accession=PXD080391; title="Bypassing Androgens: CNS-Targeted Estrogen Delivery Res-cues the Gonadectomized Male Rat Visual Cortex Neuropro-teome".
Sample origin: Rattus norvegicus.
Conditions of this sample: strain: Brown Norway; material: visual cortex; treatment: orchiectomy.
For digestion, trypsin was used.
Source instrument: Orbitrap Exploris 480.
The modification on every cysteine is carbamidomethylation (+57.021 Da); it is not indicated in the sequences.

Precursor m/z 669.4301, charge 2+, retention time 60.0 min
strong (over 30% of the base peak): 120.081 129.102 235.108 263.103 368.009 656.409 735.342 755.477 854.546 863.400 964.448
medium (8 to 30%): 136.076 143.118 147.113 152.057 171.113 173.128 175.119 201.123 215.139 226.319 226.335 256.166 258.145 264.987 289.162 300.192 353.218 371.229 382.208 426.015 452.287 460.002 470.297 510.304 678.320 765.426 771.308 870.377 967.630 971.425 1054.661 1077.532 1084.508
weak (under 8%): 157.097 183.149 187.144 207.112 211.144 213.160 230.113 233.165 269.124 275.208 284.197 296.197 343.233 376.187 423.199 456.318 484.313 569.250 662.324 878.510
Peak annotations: y1 +K (147.113) | y2 +K (275.208) | y7 (656.409) | y8 +V (755.477) | y9 +V (854.546) | y10 +L (967.630) | y11 +S (1054.661) | b2 +LG (171.113) | b3 +L (284.197) | b4 +S (371.229) | b5 +L (484.313) | y1-H2O (129.102) | b4-H2O (353.218) | a2 (143.118) | a4 (343.233) | a5 (456.318) | internal GLS (258.145) | internal PGGG (269.124) | internal VVP (296.197) | internal SLV (300.192) | internal PGGGI (382.208) | internal PGGGIK (510.304)
Best hit: LGLSLVVPGGGIKK [confident, 99%]
Elemental formula: C62H112N16O16
Mass error: +1.1 ppm
Explained intensity: 36%
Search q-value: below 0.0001
Protein match: Gamma-soluble NSF attachment protein (Napg, A6IXL2)
Species: Rattus norvegicus
Probably co-isolated: VGVLTVSDSCFR [z=2] - b2 (157.097) | y1 (175.119) | b3 (256.166) | b5 (470.297) | y4 (569.250) | y6 (771.308) | y7 (870.377) | y8 (971.425) | y9 (1084.508)